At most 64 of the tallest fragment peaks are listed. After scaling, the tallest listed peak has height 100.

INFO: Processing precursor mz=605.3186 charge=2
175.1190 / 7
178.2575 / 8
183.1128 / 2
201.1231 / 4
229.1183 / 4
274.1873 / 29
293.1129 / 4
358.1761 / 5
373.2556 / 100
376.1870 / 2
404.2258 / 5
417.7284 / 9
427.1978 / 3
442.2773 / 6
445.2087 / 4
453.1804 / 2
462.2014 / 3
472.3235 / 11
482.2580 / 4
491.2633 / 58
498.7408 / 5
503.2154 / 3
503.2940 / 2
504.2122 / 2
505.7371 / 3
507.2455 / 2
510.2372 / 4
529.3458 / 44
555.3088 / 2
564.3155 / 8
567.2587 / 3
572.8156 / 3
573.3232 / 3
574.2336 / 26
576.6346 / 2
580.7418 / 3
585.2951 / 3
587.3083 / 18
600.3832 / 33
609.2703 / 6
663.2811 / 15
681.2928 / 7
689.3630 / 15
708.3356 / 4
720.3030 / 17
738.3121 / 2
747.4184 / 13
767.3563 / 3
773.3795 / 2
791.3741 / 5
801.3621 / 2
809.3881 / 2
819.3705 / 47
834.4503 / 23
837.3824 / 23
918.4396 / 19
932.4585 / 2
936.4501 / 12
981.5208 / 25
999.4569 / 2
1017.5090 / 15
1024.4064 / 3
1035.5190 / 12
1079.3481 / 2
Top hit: EVFSM[Oxidation]AGVVVR (0.99)
Mods: oxidation on M5
Elemental formula: C53H88N14O16S
Monoisotopic mass: 1208.6223 Da
Precursor mass error: +0.3 ppm
Cleavages seen: 9 of 10
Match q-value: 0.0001
Species: Homo sapiens
Order not fixed by the main ion series: E1-V2
Matched peaks: 175.12 y1, 201.12 a2, 229.12 b2, 274.19 y2, 358.18 b3-H2O, 373.26 y3, 376.19 b3, 417.73 y8++, 445.21 b4-H2O, 453.18 internal-FSM[Oxidation]A, 472.32 y4, 482.26 y9-H2O++, 491.26 y9++, 529.35 y5, 573.32 precursor-CH4SO++, 600.38 y6, 663.28 b6-H2O, 681.29 b6, 720.30 b7-H2O, 738.31 b7, 747.42 y7, 773.38 b8-CH4SO, 809.39 a8, 819.37 b8-H2O, 834.45 y8, 837.38 b8, 918.44 b9-H2O, 936.45 b9, 981.52 y9, 1017.51 b10-H2O, 1035.52 b10

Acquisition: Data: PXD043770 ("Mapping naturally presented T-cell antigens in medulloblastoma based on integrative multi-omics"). Origin (species): Homo sapiens. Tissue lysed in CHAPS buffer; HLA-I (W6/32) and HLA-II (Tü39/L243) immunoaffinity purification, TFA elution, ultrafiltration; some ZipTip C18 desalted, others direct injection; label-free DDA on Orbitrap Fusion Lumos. Sample details: material: brain tumor tissue; clinical group: medulloblastoma; extract: HLA class I immunoprecipitation (W6/32). The spectra come from peptides that were not subjected to protease digestion. These are CID spectra acquired on Orbitrap Fusion Lumos.